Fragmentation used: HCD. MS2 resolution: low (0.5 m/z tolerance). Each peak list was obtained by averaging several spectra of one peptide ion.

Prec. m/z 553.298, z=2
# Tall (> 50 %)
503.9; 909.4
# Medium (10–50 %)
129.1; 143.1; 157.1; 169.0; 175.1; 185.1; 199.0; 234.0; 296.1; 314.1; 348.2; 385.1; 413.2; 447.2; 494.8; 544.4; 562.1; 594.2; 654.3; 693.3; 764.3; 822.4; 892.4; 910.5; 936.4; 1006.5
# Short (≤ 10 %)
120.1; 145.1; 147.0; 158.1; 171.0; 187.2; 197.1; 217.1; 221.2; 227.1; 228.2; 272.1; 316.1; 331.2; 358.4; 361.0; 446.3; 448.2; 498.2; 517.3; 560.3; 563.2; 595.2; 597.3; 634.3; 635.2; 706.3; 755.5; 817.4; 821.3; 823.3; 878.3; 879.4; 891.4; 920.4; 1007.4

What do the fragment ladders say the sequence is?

For precursor m/z 553.298 and charge 2+: neutral mass 1104.581 Da.

y series, C-terminal residue first, counted from water plus a proton (19.018):
y1 147.0: +128.0 = K/Q
y2 234.0: +87.0 = S
y3 348.2: +114.2 = N
y4 447.2: +99.0 = V
y5 594.2: +147.0 = F
y6 693.3: +99.1 = V
y7 822.4: +129.1 = E
y8 909.4: +87.0 = S
y9 1006.5: +97.1 = P
MH+ exceeds the last y ion by 99.1, corresponding to V

b ladder (N-terminus first), start = proton (1.007):
b2 197.1: +196.1 = tentatively P + V, order unknown
b4 413.2: +216.1 = tentatively C + L/I, or D + T, or E + S, order unknown

Peptide matched to the spectrum: VPSEVFVNSK, computed mass 1104.582 Da. The mass differences alone cannot distinguish K from Q.

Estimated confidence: 99%
Peak annotations: 503.9 = y9++, 909.4 = y8+, 594.2 = y5+, 910.5 = y8+ 13C, 693.3 = y6+, 348.2 = y3+, 169.0 = a2+, 822.4 = y7+, 447.2 = y4+, 129.1 = y1-H2O+, 234.0 = y2+, 413.2 = b4+, 892.4 = y8-NH3+, 544.4 = p-H2O++, 1006.5 = y9+, 385.1 = a4+, 891.4 = y8-H2O+, 823.3 = y7+ 13C, 217.1 = y2-NH3+, 147.0 = y1+, 197.1 = b2+, 595.2 = y5+ 13C, 120.1 = imm(F), 331.2 = y3-NH3+, 1007.4 = y9+ 13C